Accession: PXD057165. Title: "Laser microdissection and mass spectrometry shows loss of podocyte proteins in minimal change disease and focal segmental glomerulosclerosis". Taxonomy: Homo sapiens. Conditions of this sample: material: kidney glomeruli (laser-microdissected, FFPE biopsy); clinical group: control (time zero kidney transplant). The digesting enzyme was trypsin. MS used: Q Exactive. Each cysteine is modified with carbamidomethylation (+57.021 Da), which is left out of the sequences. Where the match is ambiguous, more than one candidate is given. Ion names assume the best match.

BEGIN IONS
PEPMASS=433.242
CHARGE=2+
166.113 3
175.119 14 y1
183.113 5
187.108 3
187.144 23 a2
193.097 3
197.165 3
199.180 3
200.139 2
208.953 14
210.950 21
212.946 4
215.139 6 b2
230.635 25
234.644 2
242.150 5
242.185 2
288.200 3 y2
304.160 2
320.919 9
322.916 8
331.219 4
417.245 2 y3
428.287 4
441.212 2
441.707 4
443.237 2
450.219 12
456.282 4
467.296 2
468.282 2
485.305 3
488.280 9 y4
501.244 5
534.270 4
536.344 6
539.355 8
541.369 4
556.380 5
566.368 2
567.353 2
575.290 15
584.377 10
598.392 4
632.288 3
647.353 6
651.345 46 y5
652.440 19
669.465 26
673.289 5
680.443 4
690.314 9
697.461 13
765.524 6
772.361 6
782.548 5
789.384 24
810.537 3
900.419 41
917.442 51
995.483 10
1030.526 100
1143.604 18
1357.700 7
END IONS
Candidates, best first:
  TLYAELR (98%)
Modifications: none
Chemical formula: C39H64N10O12
Matched intensity: 15%
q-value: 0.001
Source protein: Protein phosphatase 1 regulatory subunit 12C (PPP1R12C, Q9BZL4)
Location: 685-691
Organism: Homo sapiens
Measured neutral mass: 864.469 Da
Residues the ladder does not order: T1-L2